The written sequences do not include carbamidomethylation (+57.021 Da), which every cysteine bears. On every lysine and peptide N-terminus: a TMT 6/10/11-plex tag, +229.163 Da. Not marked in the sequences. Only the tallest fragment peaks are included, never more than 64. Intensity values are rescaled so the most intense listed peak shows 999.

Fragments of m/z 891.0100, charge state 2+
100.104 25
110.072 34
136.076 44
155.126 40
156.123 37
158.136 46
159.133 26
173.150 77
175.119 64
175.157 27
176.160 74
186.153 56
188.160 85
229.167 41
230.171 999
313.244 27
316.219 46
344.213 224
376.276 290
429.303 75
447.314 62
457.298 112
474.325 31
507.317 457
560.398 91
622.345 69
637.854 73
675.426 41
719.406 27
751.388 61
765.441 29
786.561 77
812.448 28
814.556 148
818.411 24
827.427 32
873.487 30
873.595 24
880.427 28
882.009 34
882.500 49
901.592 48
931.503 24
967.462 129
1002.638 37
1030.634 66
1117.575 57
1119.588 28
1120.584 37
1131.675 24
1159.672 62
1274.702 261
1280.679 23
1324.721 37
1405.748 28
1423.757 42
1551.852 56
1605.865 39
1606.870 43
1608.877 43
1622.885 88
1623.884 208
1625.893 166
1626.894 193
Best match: NLKSEEDMK
Probability correct: 0.99
Other possibilities: none close
Modified residues: only the fixed ones
Error: +2.5 ppm
Intensity explained: 62%
Bonds covered: 8 of 8
From protein: Myoglobin (Mb, P04247)
Protein positions: 49-57
Protein's organism: Mus musculus
Precursor neutral mass: 1780.005 Da
Order not shown by the fragments: none
Labelled peaks: 376.276 y1, 507.317 y2, 622.345 y3, 751.388 y4, 880.427 y5, 967.462 y6, 1324.721 y7, 719.406 y8(2+), 344.213 b1, 457.298 b2, 814.556 b3, 901.592 b4, 1030.634 b5, 1159.672 b6, 1274.702 b7, 637.854 b7(2+), 1405.748 b8, 316.219 a1, 429.303 a2, 786.561 a3, 873.595 a4, 1002.638 a5, 1131.675 a6, 882.009 precursor-H2O(2+), 882.500 precursor-NH3(2+), 230.171 whole tag

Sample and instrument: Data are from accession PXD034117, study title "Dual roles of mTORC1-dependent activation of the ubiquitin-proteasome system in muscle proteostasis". Sampled organism(s): Mus musculus. The sample: material: skeletal muscle. Digestion was done with trypsin. The instrument used was Q Exactive HF.